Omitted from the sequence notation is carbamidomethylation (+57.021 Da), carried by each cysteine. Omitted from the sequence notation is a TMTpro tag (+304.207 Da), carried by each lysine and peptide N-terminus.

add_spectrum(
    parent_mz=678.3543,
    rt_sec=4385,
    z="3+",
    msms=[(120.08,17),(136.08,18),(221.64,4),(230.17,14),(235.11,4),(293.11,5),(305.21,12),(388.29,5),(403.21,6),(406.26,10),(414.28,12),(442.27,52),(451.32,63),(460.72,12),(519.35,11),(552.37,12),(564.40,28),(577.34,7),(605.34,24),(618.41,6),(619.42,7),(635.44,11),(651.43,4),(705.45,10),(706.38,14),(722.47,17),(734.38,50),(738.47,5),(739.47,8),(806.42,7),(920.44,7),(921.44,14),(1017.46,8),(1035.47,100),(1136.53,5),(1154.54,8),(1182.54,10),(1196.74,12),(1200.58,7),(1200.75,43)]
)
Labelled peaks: y1 +K at 451.32, y2 +I at 564.40, y3 +A at 635.44, y4 +S at 722.47, b1 +H at 442.27, b1++ at 221.64, b2 +Y at 605.34, b3 +E at 734.38, b4++ +A at 403.21, b5 +D at 920.44, b5++ at 460.72, b6 +D at 1035.47, b7 +F at 1182.54, y3-NH3 at 618.41, y4-NH3 at 705.45, b6-H2O at 1017.46, a1 at 414.28, a2 at 577.34, a3 at 706.38, a7 at 1154.54, internal YE at 293.11, Imm-F at 120.08, Imm-Y at 136.08, intact tag at 305.21
Rank 1: HYEADDFESAIK (99%)
Modifications: only the fixed ones
Formula: C79[13C]14H139N17[15N]4O29
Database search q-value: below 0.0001
Neutral mass: 2032.041 Da
Residues whose order the peaks leave open: none

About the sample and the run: The sample originates from Mus musculus. The sample: material: chondrocytes; extract: total protein (unenriched); fraction: 05. Peptides were generated by digestion with trypsin. MS used: Orbitrap Fusion Lumos.